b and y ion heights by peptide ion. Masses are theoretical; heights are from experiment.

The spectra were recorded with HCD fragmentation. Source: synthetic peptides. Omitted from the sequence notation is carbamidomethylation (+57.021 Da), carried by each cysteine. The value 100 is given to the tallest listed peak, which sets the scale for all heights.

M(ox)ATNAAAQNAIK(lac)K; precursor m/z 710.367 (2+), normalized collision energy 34
```text
147.113 [31%] = y1
219.080 [100%] = b2
320.127 [27%] = b3
347.229 [98%] = y2
460.313 [26%] = y3
505.208 [37%] = b5
531.350 [16%] = y4
645.393 [31%] = y5
773.452 [15%] = y6
844.489 [50%] = y7
915.526 [66%] = y8
986.563 [41%] = y9
1100.606 [56%] = y10
1201.654 [26%] = y11
```

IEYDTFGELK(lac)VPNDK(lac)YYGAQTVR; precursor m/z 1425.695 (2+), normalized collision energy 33
```text
175.119 [5%] = y1
243.134 [8%] = b2
274.187 [2%] = y2
375.235 [3%] = y3
503.294 [2%] = y4
521.224 [2%] = b4
574.331 [3%] = y5
622.272 [2%] = b5
631.352 [9%] = y6
794.416 [8%] = y7
826.362 [2%] = b7
955.404 [7%] = b8
957.479 [6%] = y8
1068.488 [4%] = b9
1157.595 [19%] = y9
1268.604 [2%] = b10
1272.622 [3%] = y10
1386.665 [2%] = y11
1483.718 [100%] = y12
1582.786 [21%] = y13
1782.902 [9%] = y14
1895.986 [5%] = y15
```

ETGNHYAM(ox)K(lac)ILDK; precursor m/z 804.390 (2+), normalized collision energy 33
```text
147.113 [100%] = y1
262.140 [79%] = y2
375.224 [59%] = y3
488.308 [20%] = y4
539.221 [36%] = b5
560.740 [11%] = b9++
603.813 [12%] = y9++
688.424 [16%] = y5
702.284 [25%] = b6
906.496 [22%] = y7
920.357 [23%] = b8
1069.560 [26%] = y8
1120.473 [19%] = b9
```

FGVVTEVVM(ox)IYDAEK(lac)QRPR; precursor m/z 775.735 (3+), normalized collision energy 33
```text
175.119 [31%] = y1
205.097 [91%] = b2
272.172 [11%] = y2
304.166 [79%] = b3
403.234 [7%] = b4
478.767 [38%] = y7++
504.282 [6%] = b5
617.812 [13%] = y9++
674.354 [13%] = y10++
747.872 [10%] = y11++
797.406 [24%] = y12++
846.941 [19%] = y13++
911.462 [27%] = y14++
956.527 [27%] = y7
961.986 [100%] = y15++
1011.520 [64%] = y16++
1089.565 [25%] = y18++
```

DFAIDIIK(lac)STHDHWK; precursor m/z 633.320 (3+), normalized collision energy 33
```text
147.113 [4%] = y1
263.103 [100%] = b2
333.192 [9%] = y2
334.140 [19%] = b3
447.224 [1%] = b4
470.251 [9%] = y3
555.770 [6%] = y8++
562.251 [1%] = b5
585.278 [5%] = y4
612.312 [11%] = y9++
668.854 [7%] = y10++
722.337 [5%] = y5
726.367 [17%] = y11++
782.910 [12%] = y12++
818.428 [14%] = y13++
823.385 [5%] = y6
910.417 [22%] = y7
1110.533 [24%] = y8
1223.617 [13%] = y9
1336.701 [2%] = y10
1451.728 [3%] = y11
```

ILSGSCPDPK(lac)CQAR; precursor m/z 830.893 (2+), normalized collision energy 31
```text
175.119 [100%] = y1
227.175 [65%] = b2
246.156 [19%] = y2
314.207 [5%] = b3
371.229 [21%] = b4
374.215 [8%] = y3
458.261 [2%] = b5
644.289 [4%] = b11++
946.441 [3%] = y7
1043.494 [3%] = y8
1203.525 [5%] = y9
```

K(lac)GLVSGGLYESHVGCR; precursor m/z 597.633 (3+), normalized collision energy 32
```text
175.119 [35%] = y1
258.145 [56%] = b2
336.190 [5%] = b7++
371.229 [100%] = b3
392.171 [2%] = y3
422.690 [5%] = y7++
470.297 [8%] = b4
491.239 [1%] = y4
589.275 [2%] = y10++
614.351 [3%] = b6
617.785 [16%] = y11++
671.372 [3%] = b7
700.364 [1%] = b13++
710.836 [1%] = y13++
795.888 [12%] = y15++
947.520 [1%] = b9
1177.542 [5%] = y10
```

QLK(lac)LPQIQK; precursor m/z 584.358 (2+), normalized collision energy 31
```text
147.113 [20%] = y1
242.150 [18%] = b2
275.171 [13%] = y2
307.187 [2%] = y5++
326.705 [1%] = b5++
363.729 [1%] = y6++
388.255 [15%] = y3
442.266 [17%] = b3
463.787 [1%] = y7++
511.306 [1%] = b8++
516.314 [3%] = y4
555.350 [3%] = b4
613.367 [100%] = y5
652.403 [3%] = b5
726.451 [26%] = y6
780.461 [2%] = b6
893.545 [1%] = b7
926.567 [18%] = y7
1021.604 [1%] = b8
1039.651 [3%] = y8
```

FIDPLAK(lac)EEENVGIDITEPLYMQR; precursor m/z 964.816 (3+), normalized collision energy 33
```text
175.119 [12%] = y1
261.160 [6%] = b2
303.178 [5%] = y2
376.187 [12%] = b3
404.213 [8%] = y6++
429.242 [2%] = b7++
434.218 [12%] = y3
473.239 [4%] = b4
586.324 [6%] = b5
597.281 [13%] = y4
633.313 [3%] = y10++
657.361 [13%] = b6
710.365 [5%] = y5
729.362 [2%] = b12++
807.418 [100%] = y6
857.477 [21%] = b7
936.461 [28%] = y7
986.519 [7%] = b8
1037.508 [65%] = y8
1115.562 [4%] = b9
1150.593 [18%] = y9
1244.604 [6%] = b10
1265.620 [41%] = y10
1358.647 [7%] = b11
1359.665 [4%] = b23++
1378.703 [4%] = y11
1435.725 [21%] = y12
1457.716 [4%] = b12
1514.737 [3%] = b13
1534.793 [1%] = y13
1648.836 [1%] = y14
```

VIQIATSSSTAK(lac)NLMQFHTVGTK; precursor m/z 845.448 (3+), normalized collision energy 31
```text
147.113 [62%] = y1
213.160 [27%] = b2
305.182 [22%] = y3
341.218 [100%] = b3
404.250 [6%] = y4
454.302 [8%] = b4
505.298 [13%] = y5
638.329 [4%] = y11++
642.357 [24%] = y6
738.387 [4%] = y12++
773.906 [3%] = y13++
789.425 [13%] = y7
824.430 [33%] = y14++
867.946 [10%] = y15++
911.462 [7%] = y16++
917.484 [4%] = y8
954.978 [13%] = y17++
988.531 [5%] = b10
1005.502 [10%] = y18++
1041.020 [11%] = y19++
1048.524 [26%] = y9
1097.562 [4%] = y20++
1275.651 [14%] = y11
1373.727 [7%] = b13
1475.767 [13%] = y12
1617.852 [2%] = b15
```

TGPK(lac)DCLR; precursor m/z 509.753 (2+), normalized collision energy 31
```text
159.076 [14%] = b2
175.119 [14%] = y1
256.129 [1%] = b3
288.203 [2%] = y2
456.245 [1%] = b4
459.229 [100%] = y7++
563.261 [1%] = y4
571.272 [1%] = b5
917.451 [28%] = y7
```

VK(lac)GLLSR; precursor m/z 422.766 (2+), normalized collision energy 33
```text
175.119 [13%] = y1
262.151 [5%] = y2
300.192 [6%] = b2
357.213 [4%] = b3
373.232 [8%] = y6++
375.235 [7%] = y3
470.297 [1%] = b4
488.319 [8%] = y4
545.341 [100%] = y5
745.457 [44%] = y6
```